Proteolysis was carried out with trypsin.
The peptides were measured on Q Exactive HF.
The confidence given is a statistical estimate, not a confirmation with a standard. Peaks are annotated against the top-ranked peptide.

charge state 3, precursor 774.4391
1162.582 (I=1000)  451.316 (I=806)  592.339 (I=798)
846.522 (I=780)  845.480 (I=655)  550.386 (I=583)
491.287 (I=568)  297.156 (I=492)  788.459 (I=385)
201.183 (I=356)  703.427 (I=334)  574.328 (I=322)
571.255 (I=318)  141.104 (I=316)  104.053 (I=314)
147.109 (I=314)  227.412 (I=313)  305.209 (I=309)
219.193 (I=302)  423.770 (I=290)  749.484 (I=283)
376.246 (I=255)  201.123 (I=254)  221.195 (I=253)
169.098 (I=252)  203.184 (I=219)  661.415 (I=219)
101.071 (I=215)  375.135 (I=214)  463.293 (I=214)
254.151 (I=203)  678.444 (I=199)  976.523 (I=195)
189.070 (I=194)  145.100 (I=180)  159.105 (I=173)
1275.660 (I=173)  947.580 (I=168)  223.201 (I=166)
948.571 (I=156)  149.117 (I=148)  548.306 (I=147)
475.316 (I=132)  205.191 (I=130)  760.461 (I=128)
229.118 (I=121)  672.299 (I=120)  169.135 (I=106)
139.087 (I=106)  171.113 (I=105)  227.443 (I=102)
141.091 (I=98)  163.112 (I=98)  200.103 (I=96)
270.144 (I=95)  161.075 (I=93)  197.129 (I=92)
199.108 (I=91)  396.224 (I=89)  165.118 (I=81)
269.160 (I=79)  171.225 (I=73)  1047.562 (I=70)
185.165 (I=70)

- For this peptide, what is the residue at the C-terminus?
  Lysine, K.

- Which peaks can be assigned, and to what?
  - y1 +K(+304.21), 451.316
- y2 +V, 550.386
- y3 +Q, 678.444
- y4 +A, 749.484
- y5 +P, 846.522
- y5^2, 423.770
- y6 +T, 947.580
- b1 +(+304.21)-W, 491.287
- b2 +T, 592.339
- b4 +PV, 788.459
- b5 +G, 845.480
- b6 +M, 976.523
- b7 +A, 1047.562
- b8 +D, 1162.582
- b9 +L, 1275.660
- y3-17, 661.415
- b2-18, 574.328
- a1, 463.293
- a4, 760.461
- int GM-28, 161.075
- int PA, 169.098
- int PV-28, 169.135
- int TP-28, 171.113
- int GM, 189.070
- int PV, 197.129
- int TP, 199.108
- int AQ, 200.103
- int VT, 201.123
- int DL, 229.118
- int PVG, 254.151
- int TPA, 270.144
- int PAQ, 297.156
- int GMAD, 375.135
- int PAQV, 396.224
- int PVGMAD, 571.255
- Imm-Q, 101.071
- Imm-M, 104.053
- whole tag, 305.209

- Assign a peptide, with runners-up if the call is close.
  (+304.21)-WTPVGMADLVTPAQVK(+304.21), 99%

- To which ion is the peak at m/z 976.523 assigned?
  For m/z 976.523, the assignment is b6: the first 6 residues (WTPVGM), charge 1+.

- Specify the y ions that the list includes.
  y1, y2, y3, y4, y5 and y6.

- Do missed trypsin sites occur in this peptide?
  There are none.

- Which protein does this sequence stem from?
  Cyclin G associated kinase (GAK, A0A452ERR8), residues 1205 to 1220; number of other genes with the same peptide: 3.